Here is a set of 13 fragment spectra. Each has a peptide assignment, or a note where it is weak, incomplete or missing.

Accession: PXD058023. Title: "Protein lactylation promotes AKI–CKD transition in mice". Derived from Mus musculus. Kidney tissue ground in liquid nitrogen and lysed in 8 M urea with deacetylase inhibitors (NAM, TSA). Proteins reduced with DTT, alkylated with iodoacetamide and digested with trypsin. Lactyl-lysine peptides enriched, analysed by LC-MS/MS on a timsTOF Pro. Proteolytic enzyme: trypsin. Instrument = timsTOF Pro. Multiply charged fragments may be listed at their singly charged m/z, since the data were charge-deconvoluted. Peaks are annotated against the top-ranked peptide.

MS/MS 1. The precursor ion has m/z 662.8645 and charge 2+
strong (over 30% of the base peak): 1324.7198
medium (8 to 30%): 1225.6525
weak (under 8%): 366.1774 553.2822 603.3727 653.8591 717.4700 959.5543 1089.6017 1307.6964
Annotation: y4 603.37 | y7 959.55 | y9 1225.65 | b3 366.18 | precursor-H2O^2 653.86 | precursor 1324.72
Peptide matches:
1. VHENEITK[hydroxyisobutyryl]LR (35%)

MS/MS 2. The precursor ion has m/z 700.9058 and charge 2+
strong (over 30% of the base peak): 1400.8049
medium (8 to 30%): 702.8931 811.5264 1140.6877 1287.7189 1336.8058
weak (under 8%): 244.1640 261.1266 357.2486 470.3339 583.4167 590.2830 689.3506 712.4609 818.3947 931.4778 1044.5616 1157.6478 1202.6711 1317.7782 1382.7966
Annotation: y2 244.16 | y3 357.25 | y4 470.33 | y5 583.42 | y6 712.46 | y7 811.53 | y9 1140.69 | y10 1287.72 | b2 261.13 | b4 590.28 | b5 689.35 | b6 818.39 | b7 931.48 | b8 1044.56 | b9 1157.65 | precursor 1400.80
Peptide matches:
1. LM[Oxidation]DK[hydroxyisobutyryl]VELLLPK (80%)

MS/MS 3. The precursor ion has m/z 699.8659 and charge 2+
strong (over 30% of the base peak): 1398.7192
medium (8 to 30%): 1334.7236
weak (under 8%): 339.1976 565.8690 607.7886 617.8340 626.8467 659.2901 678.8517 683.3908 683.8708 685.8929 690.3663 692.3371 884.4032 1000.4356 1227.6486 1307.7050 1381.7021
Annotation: y10 1227.65 | precursor 1398.72
Peptide matches:
1. GNFGEVYKGTLK[hydroxyisobutyryl] (25%)
2. GNFGEVYK[hydroxyisobutyryl]GTLK (10%)

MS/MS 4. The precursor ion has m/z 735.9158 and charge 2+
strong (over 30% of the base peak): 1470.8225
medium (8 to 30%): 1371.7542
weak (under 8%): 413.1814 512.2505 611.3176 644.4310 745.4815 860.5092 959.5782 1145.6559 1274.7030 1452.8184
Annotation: y5 644.43 | y6 745.48 | y7 860.51 | y8 959.58 | y9 1145.66 | y10 1274.70 | y11 1371.75 | b4 512.25 | b5 611.32 | precursor 1470.82 | int(PEW) 413.18
Peptide matches:
1. VPEWVDTVK[hydroxyisobutyryl]LAK (85%)
PTMs: hydroxyisobutyrylation on K9
Bonds covered: 7 of 11
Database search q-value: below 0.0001
Protein match: Small ribosomal subunit protein eS19 (Rps19, Q9CZX8)
Protein positions: 30-41

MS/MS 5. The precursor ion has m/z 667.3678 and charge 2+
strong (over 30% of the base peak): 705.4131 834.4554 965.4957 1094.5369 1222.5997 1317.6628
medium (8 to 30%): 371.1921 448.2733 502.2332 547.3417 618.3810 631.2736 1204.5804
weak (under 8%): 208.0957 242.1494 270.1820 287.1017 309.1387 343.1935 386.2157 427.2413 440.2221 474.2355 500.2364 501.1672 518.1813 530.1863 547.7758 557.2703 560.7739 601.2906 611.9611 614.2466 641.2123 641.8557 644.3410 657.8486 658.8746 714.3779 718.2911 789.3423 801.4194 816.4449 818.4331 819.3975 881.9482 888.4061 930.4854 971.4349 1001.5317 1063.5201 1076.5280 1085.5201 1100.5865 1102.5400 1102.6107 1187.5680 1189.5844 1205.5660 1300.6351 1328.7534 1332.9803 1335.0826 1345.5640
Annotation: nothing assigned
Peptide matches: no peptide assigned

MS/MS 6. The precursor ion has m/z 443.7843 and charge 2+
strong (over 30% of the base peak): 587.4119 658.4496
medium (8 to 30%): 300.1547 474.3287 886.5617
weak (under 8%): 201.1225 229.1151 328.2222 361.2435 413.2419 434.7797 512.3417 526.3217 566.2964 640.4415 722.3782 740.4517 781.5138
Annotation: y2 361.24 | y5 658.45 | b2 229.12 | b5 526.32 | b6 740.45 | a2 201.12 | precursor-H2O^2 434.78 | precursor 886.56 | int(LLAK[hydroxyisobutyryl]) 512.34
Peptide matches:
1. VELLAK[hydroxyisobutyryl]K (75%)
2. VELALK[hydroxyisobutyryl]K (10%)

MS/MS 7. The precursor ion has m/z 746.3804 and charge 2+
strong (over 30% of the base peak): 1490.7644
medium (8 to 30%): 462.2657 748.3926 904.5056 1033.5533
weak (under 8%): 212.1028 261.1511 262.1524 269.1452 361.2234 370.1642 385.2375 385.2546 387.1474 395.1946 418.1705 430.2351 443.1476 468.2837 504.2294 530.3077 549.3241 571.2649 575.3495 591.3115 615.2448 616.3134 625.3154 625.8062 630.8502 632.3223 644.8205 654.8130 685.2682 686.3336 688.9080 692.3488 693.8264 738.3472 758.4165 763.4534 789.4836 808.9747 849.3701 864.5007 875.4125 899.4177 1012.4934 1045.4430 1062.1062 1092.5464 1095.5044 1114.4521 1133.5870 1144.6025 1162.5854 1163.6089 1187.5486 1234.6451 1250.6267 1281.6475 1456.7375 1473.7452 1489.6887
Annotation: y2 262.15 | y3 361.22 | y4 462.27 | y5 575.35 | y6 789.48 | y7 904.51 | y8 1033.55 | y9 1162.59 | y10^2 625.32 | y9-H2O 1144.60 | y10-H2O^2 616.31 | b6-H2O 685.27 | b8-H2O 1012.49
Peptide matches:
1. ELSEEDK[hydroxyisobutyryl]LTVSR (90%)
PTMs: hydroxyisobutyrylation on K7
Bonds covered: 9 of 11
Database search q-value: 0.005
Protein match: ATP synthase F(1) complex catalytic subunit beta, mitochondrial (Atp5f1b, P56480)
Protein positions: 445-456
Cleavage: one end was not made by the enzyme

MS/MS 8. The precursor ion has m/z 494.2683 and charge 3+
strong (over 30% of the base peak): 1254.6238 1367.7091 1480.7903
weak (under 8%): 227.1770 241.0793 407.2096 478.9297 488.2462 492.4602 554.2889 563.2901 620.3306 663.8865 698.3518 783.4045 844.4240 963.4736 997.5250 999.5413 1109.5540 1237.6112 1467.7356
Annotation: y5 620.33 | y7 997.53 | y8^2 563.29 | y9 1254.62 | y10 1367.71 | b2 227.18 | y8-H2O^2 554.29 | y9-NH3 1237.61 | precursor 1480.79
Peptide matches:
1. LLEQYK[hydroxyisobutyryl]EESKK (80%)
2. LLEQYKEESK[hydroxyisobutyryl]K (5%)
Protein match: Heterogeneous nuclear ribonucleoprotein U (Hnrnpu, Q8VEK3)
Protein positions: 641-651

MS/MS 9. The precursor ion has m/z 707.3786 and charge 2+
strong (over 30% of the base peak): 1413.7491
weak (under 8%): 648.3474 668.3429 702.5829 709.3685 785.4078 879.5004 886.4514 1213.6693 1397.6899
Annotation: y5 648.35 | y6 785.41 | y7 886.45 | y9 1213.67 | precursor 1413.75
Peptide matches:
1. AELK[hydroxyisobutyryl]THIC[Carbamidomethyl]VTR (40%)

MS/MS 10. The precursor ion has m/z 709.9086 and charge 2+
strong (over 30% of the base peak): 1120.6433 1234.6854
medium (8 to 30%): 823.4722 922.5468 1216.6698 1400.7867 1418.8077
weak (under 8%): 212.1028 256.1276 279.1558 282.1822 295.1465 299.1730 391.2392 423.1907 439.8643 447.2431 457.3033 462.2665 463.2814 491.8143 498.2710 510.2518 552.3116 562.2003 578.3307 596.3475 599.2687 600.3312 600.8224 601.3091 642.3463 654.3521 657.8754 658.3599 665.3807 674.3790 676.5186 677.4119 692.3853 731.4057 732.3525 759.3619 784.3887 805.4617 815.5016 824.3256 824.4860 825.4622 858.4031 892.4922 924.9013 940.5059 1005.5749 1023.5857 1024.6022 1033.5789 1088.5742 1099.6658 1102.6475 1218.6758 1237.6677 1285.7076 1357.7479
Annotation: y3 391.24 | y4 462.27 | y6 823.47 | y7 922.55 | y8 1023.59 | y9 1120.64 | y10 1234.69 | y11^2 674.38 | b3 299.17 | b6 596.35 | y8-H2O 1005.57 | y9-H2O 1102.65 | y9-NH3^2 552.31 | y10-H2O 1216.67 | y11-H2O^2 665.38 | b6-H2O 578.33 | b8-NH3 940.51 | precursor 1418.81 | int(NP) 212.10
Peptide matches:
1. ALNPTVFK[hydroxyisobutyryl]AIMK (90%)
PTMs: hydroxyisobutyrylation on K8
Bonds covered: 8 of 11
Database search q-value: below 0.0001
Protein match: Plasma protease C1 inhibitor (Serping1, P97290)
Protein positions: 377-388

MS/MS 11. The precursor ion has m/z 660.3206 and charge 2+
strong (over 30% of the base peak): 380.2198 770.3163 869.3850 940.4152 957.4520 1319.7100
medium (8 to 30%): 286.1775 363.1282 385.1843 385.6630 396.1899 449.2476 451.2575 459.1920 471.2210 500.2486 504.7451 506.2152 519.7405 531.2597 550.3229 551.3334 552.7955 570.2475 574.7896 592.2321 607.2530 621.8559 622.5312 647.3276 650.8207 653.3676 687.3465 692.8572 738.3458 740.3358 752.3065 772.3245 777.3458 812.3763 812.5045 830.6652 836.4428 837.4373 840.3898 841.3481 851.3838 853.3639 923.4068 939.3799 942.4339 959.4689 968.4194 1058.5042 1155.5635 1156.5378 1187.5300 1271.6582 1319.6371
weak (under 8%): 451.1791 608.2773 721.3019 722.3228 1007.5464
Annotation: y2 380.22 | y3 451.26 | y4 550.32 | b5 607.25 | b6 770.32 | b7 869.39 | b8 940.42 | b6-H2O 752.31 | precursor 1319.64
Peptide matches:
1. QFAEMYVAK[hydroxyisobutyryl]F (40%)

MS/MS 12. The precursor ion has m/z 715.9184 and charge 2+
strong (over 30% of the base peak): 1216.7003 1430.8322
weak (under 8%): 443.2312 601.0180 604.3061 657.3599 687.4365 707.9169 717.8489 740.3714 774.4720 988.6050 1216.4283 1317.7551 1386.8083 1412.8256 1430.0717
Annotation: y6 687.44 | y7 774.47 | y8 988.61 | y10 1216.70 | y11 1317.76 | b4 443.23 | b5 657.36 | precursor 1430.83
Peptide matches:
1. ITPMK[hydroxyisobutyryl]SLNLSLK (40%)

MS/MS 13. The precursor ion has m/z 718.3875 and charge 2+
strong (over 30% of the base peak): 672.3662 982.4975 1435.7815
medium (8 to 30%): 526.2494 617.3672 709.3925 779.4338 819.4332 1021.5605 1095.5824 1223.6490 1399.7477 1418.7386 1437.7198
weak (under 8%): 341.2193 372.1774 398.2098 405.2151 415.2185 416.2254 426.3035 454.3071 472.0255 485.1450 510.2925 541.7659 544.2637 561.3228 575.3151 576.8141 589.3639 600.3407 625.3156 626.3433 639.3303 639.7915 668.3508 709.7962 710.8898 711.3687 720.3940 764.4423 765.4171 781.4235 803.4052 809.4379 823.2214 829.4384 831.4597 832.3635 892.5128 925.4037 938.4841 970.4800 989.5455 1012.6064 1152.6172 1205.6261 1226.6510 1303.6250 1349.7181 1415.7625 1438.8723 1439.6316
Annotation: y5 561.32 | y7 779.43 | y8 892.51 | y9 1021.56 | b3 415.22 | b4 544.26 | b4-H2O 526.25 | b5-H2O 639.33 | b6-NH3 711.37 | precursor-H2O^2 709.39
Peptide matches:
1. EAK[hydroxyisobutyryl]ELAFLEATK (40%)